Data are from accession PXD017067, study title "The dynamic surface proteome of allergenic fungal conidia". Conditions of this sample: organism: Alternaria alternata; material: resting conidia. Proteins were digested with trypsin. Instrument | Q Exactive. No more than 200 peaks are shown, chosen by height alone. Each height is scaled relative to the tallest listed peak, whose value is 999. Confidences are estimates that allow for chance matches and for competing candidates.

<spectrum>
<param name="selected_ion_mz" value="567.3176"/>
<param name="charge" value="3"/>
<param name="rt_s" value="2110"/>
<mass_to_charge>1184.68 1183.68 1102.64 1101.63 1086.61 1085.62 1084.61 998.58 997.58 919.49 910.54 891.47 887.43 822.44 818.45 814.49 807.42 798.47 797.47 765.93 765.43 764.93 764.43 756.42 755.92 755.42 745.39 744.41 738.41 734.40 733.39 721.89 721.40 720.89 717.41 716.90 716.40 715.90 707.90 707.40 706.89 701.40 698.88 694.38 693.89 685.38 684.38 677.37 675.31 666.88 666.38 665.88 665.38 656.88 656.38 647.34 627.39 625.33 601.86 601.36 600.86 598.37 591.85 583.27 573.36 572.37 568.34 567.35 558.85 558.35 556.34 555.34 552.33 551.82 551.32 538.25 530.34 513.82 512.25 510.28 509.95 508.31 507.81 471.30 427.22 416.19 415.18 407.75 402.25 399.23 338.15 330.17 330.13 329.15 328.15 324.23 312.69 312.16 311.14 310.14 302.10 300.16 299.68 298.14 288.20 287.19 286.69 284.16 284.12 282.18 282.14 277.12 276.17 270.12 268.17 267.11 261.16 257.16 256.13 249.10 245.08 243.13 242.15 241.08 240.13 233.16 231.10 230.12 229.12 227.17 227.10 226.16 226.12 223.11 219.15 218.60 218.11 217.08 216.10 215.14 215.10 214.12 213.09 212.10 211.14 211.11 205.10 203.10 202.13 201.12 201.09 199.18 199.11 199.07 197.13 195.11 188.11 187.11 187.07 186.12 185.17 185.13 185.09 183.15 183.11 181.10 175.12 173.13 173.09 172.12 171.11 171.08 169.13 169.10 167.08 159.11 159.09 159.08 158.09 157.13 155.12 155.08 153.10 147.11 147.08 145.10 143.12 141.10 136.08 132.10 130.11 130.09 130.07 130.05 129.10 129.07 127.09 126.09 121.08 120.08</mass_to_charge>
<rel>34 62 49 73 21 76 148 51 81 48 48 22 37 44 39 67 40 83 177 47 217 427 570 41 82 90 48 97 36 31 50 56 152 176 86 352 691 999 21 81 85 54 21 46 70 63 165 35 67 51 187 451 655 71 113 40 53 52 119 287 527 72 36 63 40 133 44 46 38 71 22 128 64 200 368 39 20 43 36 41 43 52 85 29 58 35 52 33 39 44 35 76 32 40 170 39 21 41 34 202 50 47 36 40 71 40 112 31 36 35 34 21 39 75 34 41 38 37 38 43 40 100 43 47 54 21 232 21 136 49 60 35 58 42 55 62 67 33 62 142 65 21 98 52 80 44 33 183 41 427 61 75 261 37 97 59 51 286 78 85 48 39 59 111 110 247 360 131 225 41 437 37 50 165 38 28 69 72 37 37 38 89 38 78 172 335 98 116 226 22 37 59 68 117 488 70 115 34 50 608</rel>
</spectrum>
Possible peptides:
1) ATPTEVSSILEQRIR, probability 0.99
Chemical formula: C72H126N22O25
Bonds covered: 11 of 14
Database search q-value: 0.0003
From protein: ATP synthase subunit alpha (AA0117_g3274, A0A177D9W8)
Position in protein: 43-57
Precursor neutral mass: 1698.931 Da
Order not fixed by the main ion series: A1-T2, S8-I9, Q12-R13
Peak annotations: 175.12 is y1 +R; 288.20 is y2 +I; 572.37 is y4 +QR; 286.69 is y4^2; 701.40 is y5 +E; 814.49 is y6 +L; 407.75 is y6^2; 507.81 is y8^2 +SI; 1101.63 is y9 +S; 551.32 is y9^2; 600.86 is y10^2 +V; 665.38 is y11^2 +E; 715.90 is y12^2 +T; 764.43 is y13^2 +P; 509.95 is y13^3; 173.09 is b2 +AT; 158.09 is y1-NH3; 555.34 is y4-NH3; 684.38 is y5-NH3; 797.47 is y6-NH3; 910.54 is y7-NH3; 997.58 is y8-NH3; 1084.61 is y9-NH3; 1183.68 is y10-NH3; 591.85 is y10-H2O^2; 656.38 is y11-H2O^2; 706.89 is y12-H2O^2; 755.42 is y13-H2O^2; 155.08 is b2-H2O; 145.10 is a2; 242.15 is a3; 159.11 is VS-CO internal; 169.10 is VS-H2O internal; 171.11 is TP-CO internal; 173.13 is SI-CO internal; 181.10 is TP-H2O internal; 183.11 is SI-H2O internal; 187.11 is VS internal; 199.11 is TP internal; 199.18 is IL-CO internal; 201.12 is SI internal; 203.10 is TE-CO internal; 211.11 is EV-H2O internal; 213.09 is TE-H2O internal; 215.14 is LE-CO internal; 227.17 is IL internal; 229.12 is EV internal; 231.10 is TE internal; 243.13 is LE internal; 282.14 is TPT-H2O internal; 300.16 is TPT internal; 310.14 is PTE-H2O internal; 312.16 is TEV-H2O internal; 328.15 is PTE internal; 330.17 is TEV internal; 427.22 is PTEV internal; 172.12 is TP-CO internal 13C; 188.11 is VS internal 13C; 202.13 is SI internal 13C; 287.19 is y4^2 13C; 311.14 is PTE-H2O internal 13C; 329.15 is PTE internal 13C; 508.31 is y8^2 13C; 510.28 is y13^3 13C; 551.82 is y9^2 13C; 552.33 is y9^2 13C2; 556.34 is y4-NH3 13C; 601.36 is y10^2 13C; 601.86 is y10^2 13C2; 656.88 is y11-H2O^2 13C; 665.88 is y11^2 13C; 666.38 is y11^2 13C2; 666.88 is y11^2 13C3; 685.38 is y5-NH3 13C; 707.40 is y12-H2O^2 13C; 707.90 is y12-H2O^2 13C2; 716.40 is y12^2 13C; 716.90 is y12^2 13C2; 717.41 is y12^2 13C3; 755.92 is y13-H2O^2 13C; 756.42 is y13-H2O^2 13C2; 764.93 is y13^2 13C; 765.43 is y13^2 13C2; 765.93 is y13^2 13C3; 798.47 is y6-NH3 13C; 998.58 is y8-NH3 13C; 1085.62 is y9-NH3 13C; 1086.61 is y9-NH3 13C2; 1102.64 is y9 13C; 1184.68 is y10-NH3 13C